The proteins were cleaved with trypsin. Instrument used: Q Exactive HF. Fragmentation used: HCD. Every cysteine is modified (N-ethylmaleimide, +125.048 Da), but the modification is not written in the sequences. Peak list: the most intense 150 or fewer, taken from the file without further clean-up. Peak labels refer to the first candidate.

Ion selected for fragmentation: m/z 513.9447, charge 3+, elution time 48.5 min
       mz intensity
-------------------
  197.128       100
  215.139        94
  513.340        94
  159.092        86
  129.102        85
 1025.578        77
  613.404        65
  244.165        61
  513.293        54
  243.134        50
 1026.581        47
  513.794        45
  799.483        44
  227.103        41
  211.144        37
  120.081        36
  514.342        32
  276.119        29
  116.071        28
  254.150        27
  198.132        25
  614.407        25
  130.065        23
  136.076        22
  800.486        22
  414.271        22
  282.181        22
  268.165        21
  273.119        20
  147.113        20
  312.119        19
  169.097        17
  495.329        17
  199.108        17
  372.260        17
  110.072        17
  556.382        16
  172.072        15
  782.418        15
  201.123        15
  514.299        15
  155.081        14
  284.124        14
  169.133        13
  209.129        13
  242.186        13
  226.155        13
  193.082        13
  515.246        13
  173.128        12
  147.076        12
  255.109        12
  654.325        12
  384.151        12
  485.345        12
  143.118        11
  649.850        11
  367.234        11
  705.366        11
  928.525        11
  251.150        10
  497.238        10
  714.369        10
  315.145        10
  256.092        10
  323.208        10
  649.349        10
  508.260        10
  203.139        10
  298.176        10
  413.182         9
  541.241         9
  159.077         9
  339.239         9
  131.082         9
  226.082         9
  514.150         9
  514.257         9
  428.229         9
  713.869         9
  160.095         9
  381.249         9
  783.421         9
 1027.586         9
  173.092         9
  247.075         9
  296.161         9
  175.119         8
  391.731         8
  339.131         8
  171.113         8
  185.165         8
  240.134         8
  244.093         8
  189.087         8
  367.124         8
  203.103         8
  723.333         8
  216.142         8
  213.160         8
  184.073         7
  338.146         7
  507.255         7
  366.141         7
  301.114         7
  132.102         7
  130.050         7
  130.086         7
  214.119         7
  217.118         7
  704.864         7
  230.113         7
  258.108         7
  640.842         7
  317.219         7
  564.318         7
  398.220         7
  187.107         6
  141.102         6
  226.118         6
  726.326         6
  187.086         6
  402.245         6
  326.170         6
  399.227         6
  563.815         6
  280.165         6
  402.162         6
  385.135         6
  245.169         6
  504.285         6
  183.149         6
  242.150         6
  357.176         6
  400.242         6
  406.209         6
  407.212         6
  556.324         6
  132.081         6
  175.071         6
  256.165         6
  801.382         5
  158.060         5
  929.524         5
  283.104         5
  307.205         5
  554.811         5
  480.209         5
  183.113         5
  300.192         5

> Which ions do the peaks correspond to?
mz,ion
129.10,y1-H2O
130.09,y1-NH3
147.11,y1
159.09,immonium W
160.10,immonium W isotope
215.14,a2
216.14,a2 isotope
226.16,y2-H2O
242.15,int(GAL)
243.13,b2
244.17,y2
245.17,y2 isotope
255.11,int(NGT-H2O)
273.12,int(NGT)
283.10,int(ENG-H2O)
301.11,int(ENG)
307.21,y6^2+
315.15,int(WGA)
339.24,int(LKP)
357.18,b3
372.26,y3
391.73,y7-NH3^2+
400.24,y7^2+
402.16,int(ENGT)
413.18,int(PEW)
428.23,int(WGAL)
485.35,y4
497.24,b5-H2O
504.29,y9-H2O^2+
541.24,int(PEWGA)
554.81,y10-H2O^2+
556.38,y5
563.82,y10^2+
564.32,y10^2+ isotope
613.40,y6
614.41,y6 isotope
640.84,y12-NH3^2+
649.35,y12^2+
649.85,y12^2+ isotope
654.33,int(PEWGAL)
704.86,y13-H2O^2+
705.37,y13-H2O^2+ isotope
713.87,y13^2+
714.37,y13^2+ isotope
723.33,b7-H2O
799.48,y7
800.49,y7 isotope
928.53,y8
929.52,y8 isotope
1025.58,y9
1026.58,y9 isotope
1027.59,y9 2nd isotope

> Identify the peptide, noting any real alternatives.
IENGTPEWGALKPK
Confidence: firm, 99%

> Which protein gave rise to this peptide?
glutathione transferase (gst-24, Q93694), residues 34 to 47.

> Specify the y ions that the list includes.
y1, y2, y3, y4, y5, y6, y7, y8, y9, y10, y12 and y13.